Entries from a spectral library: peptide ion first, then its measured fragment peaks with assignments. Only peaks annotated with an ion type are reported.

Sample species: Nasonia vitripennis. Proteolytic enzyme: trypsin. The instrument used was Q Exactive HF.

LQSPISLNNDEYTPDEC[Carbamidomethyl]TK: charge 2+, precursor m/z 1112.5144
225.1226 4 b2-NH3+
242.1490 25 b2+
248.1576 6 y2+
280.1643 10 internal SPI-H2O
298.1758 18 internal SPI
329.1821 13 b3+
385.2056 3 internal SPIS
408.1904 9 y3+
409.2023 3 b4-NH3+
537.2335 15 y4+
539.3192 4 b5+
603.2032 2 internal PDEC[Carbamidomethyl]T
608.3406 3 b6-H2O+
652.2604 3 y5+
721.4215 3 b7-H2O+
739.4308 3 b7+
749.3105 100 y6+
850.3594 36 y7+
948.4191 24 y16++
982.9388 4 y17-H2O++
983.4261 4 y17-NH3++
991.9382 7 y17++
1013.4242 20 y8+
1124.4618 3 y9-H2O+
1142.4648 14 y9+
1257.4894 14 y10+
1371.5331 16 y11+
1468.5677 4 y12-NH3+
1485.5728 40 y12+
1598.6727 13 y13+
1685.6924 40 y14+
1798.7828 4 y15+
1895.8232 10 y16+
1982.8553 10 y17+
Match confidence: 90%

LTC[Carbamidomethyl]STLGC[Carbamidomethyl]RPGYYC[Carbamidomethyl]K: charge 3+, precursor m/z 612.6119
129.1023 100 y1-H2O+
130.0865 20 y1-NH3+
133.0430 31 imm(C(cam))
136.0758 29 imm(Y)
147.1128 32 y1+
187.1441 58 a2+
197.1292 17 b2-H2O+
215.1391 28 b2+
307.1439 33 y2+
357.1590 10 b3-H2O+
470.2080 13 y3+
580.7499 30 y9++
637.2928 26 y10++
687.8170 32 y11++
731.3339 64 y12++
787.3420 17 y6+
811.3495 81 y13++
861.8743 37 y14++
1160.4978 28 y9+
Match confidence: 99%